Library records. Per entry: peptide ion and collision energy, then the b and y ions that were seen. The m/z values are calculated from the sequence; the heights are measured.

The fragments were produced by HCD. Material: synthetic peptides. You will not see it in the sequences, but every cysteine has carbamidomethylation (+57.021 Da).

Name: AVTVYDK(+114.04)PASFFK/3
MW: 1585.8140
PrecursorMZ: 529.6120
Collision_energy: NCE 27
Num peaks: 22
147.11 70 y(1)
171.11 390 b(2)
272.16 110 b(3)
294.18 80 y(2)
348.69 240 y(6)^2
371.23 20 b(4)
441.25 70 y(3)
469.76 170 y(7)^2
527.27 70 y(8)^2
528.28 140 y(4)
534.29 10 b(5)
599.32 110 y(5)
608.80 999 y(9)^2
649.32 40 b(6)
658.34 150 y(10)^2
696.37 989 y(6)
708.86 480 y(11)^2
758.40 30 y(12)^2
891.46 20 b(7)
938.51 120 y(7)
1053.54 210 y(8)
1216.60 330 y(9)

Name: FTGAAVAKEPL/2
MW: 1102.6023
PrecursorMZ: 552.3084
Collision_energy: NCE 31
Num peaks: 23
132.10 140 y(1)
229.15 999 y(2)
249.12 519 b(2)
306.14 200 b(3)
328.70 10 y(6)^2
358.20 80 y(3)
364.22 20 y(7)^2
377.18 170 b(4)
428.25 280 y(9)^2
438.23 10 b(9)^2
448.22 130 b(5)
478.77 30 y(10)^2
486.29 230 y(4)
547.29 70 b(6)
557.33 440 y(5)
618.32 30 b(7)
656.40 260 y(6)
727.43 250 y(7)
746.42 20 b(8)
798.47 60 y(8)
855.49 370 y(9)
875.46 280 b(9)
956.54 80 y(10)

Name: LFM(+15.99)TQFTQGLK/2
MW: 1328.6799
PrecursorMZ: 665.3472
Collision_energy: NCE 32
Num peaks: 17
147.11 240 y(1)
260.20 60 y(2)
261.16 480 b(2)
317.22 350 y(3)
408.20 220 b(3)
445.28 210 y(4)
509.24 40 b(4)
535.27 90 y(9)^2
546.32 490 y(5)
608.81 70 y(10)^2
637.30 20 b(5)
693.39 709 y(6)
784.37 10 b(6)
821.45 400 y(7)
922.50 999 y(8)
1069.53 420 y(9)
1216.60 40 y(10)

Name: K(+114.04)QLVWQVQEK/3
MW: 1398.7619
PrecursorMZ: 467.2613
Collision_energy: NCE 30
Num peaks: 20
147.11 140 y(1)
186.11 10 b(2)^2
242.65 40 b(3)^2
252.14 20 y(4)^2
276.16 180 y(2)
371.20 410 b(2)
385.22 50 b(5)^2
404.21 260 y(3)
409.21 90 y(6)^2
449.25 60 b(6)^2
458.75 20 y(7)^2
484.29 999 b(3)
503.28 839 y(4)
583.36 759 b(4)
631.34 509 y(5)
769.44 120 b(5)
817.42 699 y(6)
897.49 50 b(6)
916.49 80 y(7)
1029.57 20 y(8)

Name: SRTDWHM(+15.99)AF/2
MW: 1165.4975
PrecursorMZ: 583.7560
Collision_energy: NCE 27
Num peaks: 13
166.09 67 y(1)
237.12 27 y(2)
244.14 27 b(2)
384.16 133 y(3)
392.18 506 b(6)^2
460.22 333 b(4)
465.70 999 b(7)^2
501.22 706 b(8)^2
521.22 80 y(4)
646.29 120 b(5)
707.30 80 y(5)
783.35 373 b(6)
923.37 40 y(7)

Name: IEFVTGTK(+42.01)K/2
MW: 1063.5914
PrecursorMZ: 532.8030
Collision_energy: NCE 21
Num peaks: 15
147.11 20 y(1)
243.13 729 b(2)
317.22 10 y(2)
390.20 230 b(3)
411.74 150 y(7)^2
418.27 20 y(3)
475.29 180 y(4)
476.26 30 y(8)^2
489.27 100 b(4)
576.34 460 y(5)
590.32 40 b(5)
675.40 250 y(6)
822.47 999 y(7)
918.49 10 b(8)
951.51 140 y(8)